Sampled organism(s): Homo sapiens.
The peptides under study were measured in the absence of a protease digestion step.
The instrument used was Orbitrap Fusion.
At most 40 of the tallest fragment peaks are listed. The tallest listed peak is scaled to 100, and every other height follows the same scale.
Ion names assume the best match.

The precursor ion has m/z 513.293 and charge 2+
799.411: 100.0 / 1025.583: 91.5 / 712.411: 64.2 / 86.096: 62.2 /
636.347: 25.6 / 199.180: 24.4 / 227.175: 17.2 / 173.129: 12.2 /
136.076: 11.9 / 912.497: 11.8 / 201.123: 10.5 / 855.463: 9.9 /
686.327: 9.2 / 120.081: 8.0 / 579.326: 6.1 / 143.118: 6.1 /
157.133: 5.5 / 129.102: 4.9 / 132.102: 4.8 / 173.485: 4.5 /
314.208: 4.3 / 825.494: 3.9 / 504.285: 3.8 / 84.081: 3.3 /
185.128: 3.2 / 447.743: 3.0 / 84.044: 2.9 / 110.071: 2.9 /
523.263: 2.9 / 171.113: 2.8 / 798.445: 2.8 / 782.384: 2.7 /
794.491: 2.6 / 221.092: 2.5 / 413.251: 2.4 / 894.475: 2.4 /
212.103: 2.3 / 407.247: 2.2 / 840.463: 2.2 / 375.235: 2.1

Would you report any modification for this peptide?
No modifications to list.

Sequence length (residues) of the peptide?
Its length is 9 residues.

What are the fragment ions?
y1 +L at 132.10, y3 +SR at 375.24, y5 +GF at 579.33, y6 +G at 636.35, y7 +Y at 799.41, y8 +L at 912.50, b2 +IL at 227.18, b5 +YGG at 504.29, b8++ +FSR at 447.74, y7-NH3 at 782.38, a2 at 199.18, parent at 1025.58, YG internal at 221.09, imm L/I at 86.10, imm F at 120.08, imm Y at 136.08

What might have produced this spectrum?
{"ILYGGFSRL": "99%"}

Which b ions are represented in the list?
b2, b5 and b8.

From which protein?
DnaJ homolog subfamily C member 13 (DNAJC13, O75165), residues 171 to 179.

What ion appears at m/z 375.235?
mz=375.235; ion=y3; description=the last 3 residues (SRL), charge 1+

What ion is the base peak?
That peak, m/z 799.411, is y7: the last 7 residues (YGGFSRL), charge 1+.